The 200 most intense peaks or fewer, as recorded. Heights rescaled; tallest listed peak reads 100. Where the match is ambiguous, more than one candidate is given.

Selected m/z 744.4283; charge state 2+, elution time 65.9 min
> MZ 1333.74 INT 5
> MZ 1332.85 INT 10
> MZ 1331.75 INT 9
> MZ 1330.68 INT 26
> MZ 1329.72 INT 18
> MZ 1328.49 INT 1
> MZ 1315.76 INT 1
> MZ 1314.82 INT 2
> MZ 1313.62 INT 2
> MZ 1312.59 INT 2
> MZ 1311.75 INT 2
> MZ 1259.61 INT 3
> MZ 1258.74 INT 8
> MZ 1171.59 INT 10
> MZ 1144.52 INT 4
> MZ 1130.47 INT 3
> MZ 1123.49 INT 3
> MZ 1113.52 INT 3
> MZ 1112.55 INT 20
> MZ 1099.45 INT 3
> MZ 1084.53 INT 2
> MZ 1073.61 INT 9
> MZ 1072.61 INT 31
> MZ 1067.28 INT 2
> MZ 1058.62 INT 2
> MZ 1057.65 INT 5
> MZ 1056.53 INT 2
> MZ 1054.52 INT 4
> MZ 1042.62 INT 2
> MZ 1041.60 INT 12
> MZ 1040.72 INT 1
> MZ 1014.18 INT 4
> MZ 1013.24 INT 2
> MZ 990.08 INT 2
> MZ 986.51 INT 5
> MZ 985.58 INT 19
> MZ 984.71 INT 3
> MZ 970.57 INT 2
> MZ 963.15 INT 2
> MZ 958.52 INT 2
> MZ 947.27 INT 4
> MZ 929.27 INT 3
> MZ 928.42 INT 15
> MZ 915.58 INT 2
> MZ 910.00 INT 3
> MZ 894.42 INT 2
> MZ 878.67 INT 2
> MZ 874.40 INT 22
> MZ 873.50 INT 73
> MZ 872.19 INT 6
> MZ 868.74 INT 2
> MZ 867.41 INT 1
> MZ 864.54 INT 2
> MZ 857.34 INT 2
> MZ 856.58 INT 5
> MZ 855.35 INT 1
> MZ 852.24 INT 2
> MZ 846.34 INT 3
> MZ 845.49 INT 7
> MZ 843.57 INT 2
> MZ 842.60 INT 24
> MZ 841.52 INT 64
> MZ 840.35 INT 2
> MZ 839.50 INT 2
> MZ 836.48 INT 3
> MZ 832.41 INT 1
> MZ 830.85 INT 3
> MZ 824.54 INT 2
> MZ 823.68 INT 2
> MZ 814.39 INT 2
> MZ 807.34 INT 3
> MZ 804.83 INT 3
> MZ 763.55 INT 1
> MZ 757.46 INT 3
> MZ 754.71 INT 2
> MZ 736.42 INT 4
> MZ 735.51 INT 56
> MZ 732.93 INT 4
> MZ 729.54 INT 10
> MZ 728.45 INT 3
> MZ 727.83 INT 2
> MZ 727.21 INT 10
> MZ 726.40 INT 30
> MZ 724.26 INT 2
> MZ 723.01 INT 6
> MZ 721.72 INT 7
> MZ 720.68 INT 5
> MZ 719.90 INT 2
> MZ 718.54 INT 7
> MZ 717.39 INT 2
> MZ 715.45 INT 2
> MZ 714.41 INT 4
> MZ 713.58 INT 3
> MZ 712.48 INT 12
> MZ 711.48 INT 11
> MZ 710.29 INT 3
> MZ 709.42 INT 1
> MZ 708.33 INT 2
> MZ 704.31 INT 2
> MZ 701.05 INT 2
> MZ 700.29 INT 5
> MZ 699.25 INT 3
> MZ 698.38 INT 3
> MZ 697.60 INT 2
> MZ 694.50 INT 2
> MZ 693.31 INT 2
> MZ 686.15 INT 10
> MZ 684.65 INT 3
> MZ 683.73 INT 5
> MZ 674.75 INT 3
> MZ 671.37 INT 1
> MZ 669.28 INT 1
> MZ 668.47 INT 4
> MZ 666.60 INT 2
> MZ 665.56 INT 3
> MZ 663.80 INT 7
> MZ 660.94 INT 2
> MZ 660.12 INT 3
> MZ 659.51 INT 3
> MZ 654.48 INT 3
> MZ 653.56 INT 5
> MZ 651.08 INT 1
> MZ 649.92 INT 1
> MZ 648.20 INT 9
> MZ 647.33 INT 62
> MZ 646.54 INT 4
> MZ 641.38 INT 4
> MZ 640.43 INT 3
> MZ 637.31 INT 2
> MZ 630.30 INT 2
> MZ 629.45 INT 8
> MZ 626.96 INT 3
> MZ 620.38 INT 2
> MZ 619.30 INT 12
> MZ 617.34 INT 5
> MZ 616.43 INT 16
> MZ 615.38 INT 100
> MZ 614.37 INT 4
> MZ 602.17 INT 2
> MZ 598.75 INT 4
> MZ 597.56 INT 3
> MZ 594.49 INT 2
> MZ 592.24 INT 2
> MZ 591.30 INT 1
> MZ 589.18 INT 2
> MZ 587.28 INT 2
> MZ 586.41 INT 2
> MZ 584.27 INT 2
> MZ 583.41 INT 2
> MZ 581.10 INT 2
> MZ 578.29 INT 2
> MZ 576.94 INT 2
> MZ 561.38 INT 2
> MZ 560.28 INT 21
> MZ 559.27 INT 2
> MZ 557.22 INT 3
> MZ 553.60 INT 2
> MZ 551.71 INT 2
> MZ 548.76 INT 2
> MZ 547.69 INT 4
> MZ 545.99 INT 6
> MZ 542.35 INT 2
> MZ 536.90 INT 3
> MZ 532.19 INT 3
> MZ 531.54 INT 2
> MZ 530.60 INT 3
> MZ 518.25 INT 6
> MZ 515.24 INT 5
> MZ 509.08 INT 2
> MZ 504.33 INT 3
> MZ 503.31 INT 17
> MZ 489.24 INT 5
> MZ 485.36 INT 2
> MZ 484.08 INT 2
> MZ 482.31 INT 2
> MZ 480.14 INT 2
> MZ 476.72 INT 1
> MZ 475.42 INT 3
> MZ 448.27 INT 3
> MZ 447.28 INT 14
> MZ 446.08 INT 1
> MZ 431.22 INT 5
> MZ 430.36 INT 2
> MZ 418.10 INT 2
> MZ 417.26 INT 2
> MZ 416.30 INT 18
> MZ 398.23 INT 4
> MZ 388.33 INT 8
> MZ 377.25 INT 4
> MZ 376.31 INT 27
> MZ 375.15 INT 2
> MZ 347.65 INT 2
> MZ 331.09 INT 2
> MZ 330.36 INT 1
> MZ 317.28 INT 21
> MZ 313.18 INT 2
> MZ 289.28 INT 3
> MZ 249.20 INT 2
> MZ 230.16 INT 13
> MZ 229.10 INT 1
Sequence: (tmt)-SVSGSPEPAAK(tmt)
Est. probability: 99%
Lower-ranked matches: none
PTMs: a TMT 6/10/11-plex tag on the N-terminus and a TMT 6/10/11-plex tag on K11
Chemical formula: C59[13C]8H112N14[15N]2O21
Theoretical neutral mass: 1486.8397 Da
Bond coverage: 8 of 10
Source protein: Serine/arginine repetitive matrix protein 1 (SRRM1, Q8IYB3)
Protein positions: 752-762
Protein's organism: Homo sapiens
Order not fixed by the main ion series: P6-E7, P8-A9
Ion assignments: y4 (615.38), b7 (873.50), y6 (841.52), b5 (647.33), p-H2O^2 (735.51), y9 (1072.61), b6-H2O (726.40), y1 (376.31), y6 13C (842.60), b7 13C (874.40), b1 (317.28), b4 (560.28), b10 (1112.55), y8 (985.58), b2 (416.30), b3 (503.31), y4 13C (616.43), y7 (928.42), y2 (447.28), b9 (1041.60), y10 (1171.59), b6-H2O 13C (727.21), y9 13C (1073.61), b5 13C (648.20), b5-H2O (629.45), a2 (388.33), y8 13C (986.51), y1 13C (377.25), b2-H2O (398.23), b10 13C (1113.52), a1 (289.28), y7 13C (929.27), b3 13C (504.33), y2 13C (448.27), a3 (475.42), b9 13C (1042.62), y6-NH3 (824.54), b5-H2O 13C (630.30), b2 13C (417.26), b4 13C (561.38)

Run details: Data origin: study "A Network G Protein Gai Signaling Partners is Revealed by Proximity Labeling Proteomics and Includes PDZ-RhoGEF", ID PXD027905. Derived from Homo sapiens. Digested with trypsin. Instrument = Orbitrap Fusion; fragmentation = CID. Fragments were measured at unit resolution, so match them within 0.5 m/z.